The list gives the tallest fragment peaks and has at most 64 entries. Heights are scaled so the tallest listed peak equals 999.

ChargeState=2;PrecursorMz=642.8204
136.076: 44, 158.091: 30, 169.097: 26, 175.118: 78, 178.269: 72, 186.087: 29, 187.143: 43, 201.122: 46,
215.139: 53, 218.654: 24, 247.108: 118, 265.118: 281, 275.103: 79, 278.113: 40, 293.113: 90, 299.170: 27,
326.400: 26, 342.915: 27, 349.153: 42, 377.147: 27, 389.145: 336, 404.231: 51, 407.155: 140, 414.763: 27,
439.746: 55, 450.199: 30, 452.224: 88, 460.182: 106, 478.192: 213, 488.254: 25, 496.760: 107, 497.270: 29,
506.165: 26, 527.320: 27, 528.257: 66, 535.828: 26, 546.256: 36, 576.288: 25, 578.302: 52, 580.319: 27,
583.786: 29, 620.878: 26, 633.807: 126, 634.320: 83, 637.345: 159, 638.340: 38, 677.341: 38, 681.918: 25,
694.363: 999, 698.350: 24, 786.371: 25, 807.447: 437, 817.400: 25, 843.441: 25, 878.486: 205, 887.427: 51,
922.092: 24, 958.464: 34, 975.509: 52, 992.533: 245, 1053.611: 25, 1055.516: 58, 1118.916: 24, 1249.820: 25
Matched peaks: y1 +R 175.12, y3 +YN 452.22, y4 +K 580.32, y5 +G 637.35, y6 +G 694.36, y7 +I 807.45, y7 2+ 404.23, y8 +A 878.49, y8 2+ 439.75, y9 +N 992.53, y9 2+ 496.76, y10 2+ +Y 578.30, b2 +EY 293.11, b3 +N 407.16, b4 +A 478.19, y1-NH3 158.09, y6-NH3 677.34, y9-NH3 975.51, y9-NH3 2+ 488.25, b2-H2O 275.10, b3-H2O 389.15, b4-H2O 460.18, a2 265.12, a4 450.20, precursor-H2O 2+ 633.81, int. NA 186.09, int. YN 278.11, int. NAI 299.17, int. YNA 349.15, imm(Y) 136.08
Peptide candidates:
1) EYNAIGGKYNR, 0.99
Elemental formula: C56H85N17O18; Theoretical neutral mass: 1283.6258 Da; Error: +0.3 ppm; Backbone bonds with an ion: 9 of 10; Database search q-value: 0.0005; Measured neutral mass: 1283.626 Da; Order not fixed by the main ion series: Y9-N10

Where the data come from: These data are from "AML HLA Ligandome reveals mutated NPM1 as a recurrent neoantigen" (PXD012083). The sample material stems from Homo sapiens. Conditions of this sample: clinical group: acute myeloid leukemia; extract: HLA-bound peptides (immunoprecipitation). Proteolytic digestion was not part of the sample preparation. Acquired with HCD fragmentation.